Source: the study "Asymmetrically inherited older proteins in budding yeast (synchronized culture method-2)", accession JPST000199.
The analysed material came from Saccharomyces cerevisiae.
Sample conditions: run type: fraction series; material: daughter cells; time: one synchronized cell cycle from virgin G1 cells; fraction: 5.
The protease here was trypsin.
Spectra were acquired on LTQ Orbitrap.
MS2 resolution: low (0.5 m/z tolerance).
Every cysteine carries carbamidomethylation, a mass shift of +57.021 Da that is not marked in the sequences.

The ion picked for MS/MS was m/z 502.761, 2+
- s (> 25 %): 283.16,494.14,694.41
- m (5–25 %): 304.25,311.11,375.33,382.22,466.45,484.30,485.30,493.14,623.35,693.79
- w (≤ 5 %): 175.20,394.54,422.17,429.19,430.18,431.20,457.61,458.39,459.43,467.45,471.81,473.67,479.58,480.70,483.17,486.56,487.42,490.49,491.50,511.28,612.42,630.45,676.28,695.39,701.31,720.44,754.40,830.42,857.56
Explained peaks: y(5) = 623.35; y(6) +A = 694.41; y(7) +Y = 857.56; b(2) +FY = 311.11; b(3) +A = 382.22; b(4) +E = 511.28; b(4)-18 = 493.14; a(2) = 283.16
Top hit: FYAELAER(+6)
Estimated confidence: 99%
Modifications: a heavy SILAC label on R8; Backbone bonds with an ion: 4 of 7; Protein: Cytochrome c oxidase subunit 9, mitochondrial (COX9, P07255); Taxon: Saccharomyces cerevisiae; Residues the ladder does not order: L5-R8